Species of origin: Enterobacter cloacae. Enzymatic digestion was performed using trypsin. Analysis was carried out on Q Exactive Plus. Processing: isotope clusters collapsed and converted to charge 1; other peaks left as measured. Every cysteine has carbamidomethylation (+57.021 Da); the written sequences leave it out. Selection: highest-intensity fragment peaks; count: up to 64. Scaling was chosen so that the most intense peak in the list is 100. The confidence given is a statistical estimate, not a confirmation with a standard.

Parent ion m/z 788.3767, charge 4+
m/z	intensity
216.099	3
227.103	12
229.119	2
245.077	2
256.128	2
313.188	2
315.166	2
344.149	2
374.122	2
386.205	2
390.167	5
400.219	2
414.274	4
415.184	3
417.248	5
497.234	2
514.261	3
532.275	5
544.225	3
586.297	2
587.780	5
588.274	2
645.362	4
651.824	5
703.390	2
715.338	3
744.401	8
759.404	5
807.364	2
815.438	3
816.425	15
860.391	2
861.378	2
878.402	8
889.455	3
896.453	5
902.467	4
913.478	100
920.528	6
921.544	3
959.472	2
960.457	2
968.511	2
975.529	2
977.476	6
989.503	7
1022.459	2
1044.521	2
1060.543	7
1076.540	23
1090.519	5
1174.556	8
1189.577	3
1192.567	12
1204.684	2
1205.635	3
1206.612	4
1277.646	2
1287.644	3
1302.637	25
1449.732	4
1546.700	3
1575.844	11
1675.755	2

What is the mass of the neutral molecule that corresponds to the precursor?
3149.478 Da; that is (m/z − 1.00728) times 4.

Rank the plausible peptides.
* VASGAGASNYVNTIAVEDEPEYPGNLDLER (0.99)

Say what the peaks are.
m/z 417.248: y3 +LER
m/z 532.275: y4 +D
m/z 645.362: y5 +L
m/z 759.404: y6 +N
m/z 816.425: y7 +G
m/z 913.478: y8 +P
m/z 1076.540: y9 +Y
m/z 1302.637: y11 +PE
m/z 651.824: y11 2+
m/z 1546.700: y13 +DE
m/z 1675.755: y14 +E
m/z 315.166: b4
m/z 386.205: b5 +A
m/z 514.261: b7 +GA
m/z 715.338: b9 +SN
m/z 878.402: b10 +Y
m/z 977.476: b11 +V
m/z 1192.567: b13 +NT
m/z 400.219: y3-NH3
m/z 896.453: y8-NH3
m/z 860.391: b10-H2O
m/z 861.378: b10-NH3
m/z 959.472: b11-H2O
m/z 1174.556: b13-H2O
m/z 1287.644: b14-H2O
m/z 216.099: internal NT
m/z 227.103: internal EP
m/z 229.119: internal VE
m/z 245.077: internal ED
m/z 344.149: internal VED
m/z 374.122: internal EDE
m/z 390.167: internal PEY
m/z 415.184: internal AVED
m/z 497.234: internal PGNLD

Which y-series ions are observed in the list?
y3, y4, y5, y6, y7, y8, y9, y11, y13 and y14.

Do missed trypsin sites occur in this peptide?
Missed sites: 0.

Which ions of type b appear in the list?
b4, b5, b7, b9, b10, b11 and b13.

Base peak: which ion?
The peak at m/z 913.478 is the ion y8, which here means the last 8 residues (PGNLDLER), charge 1+.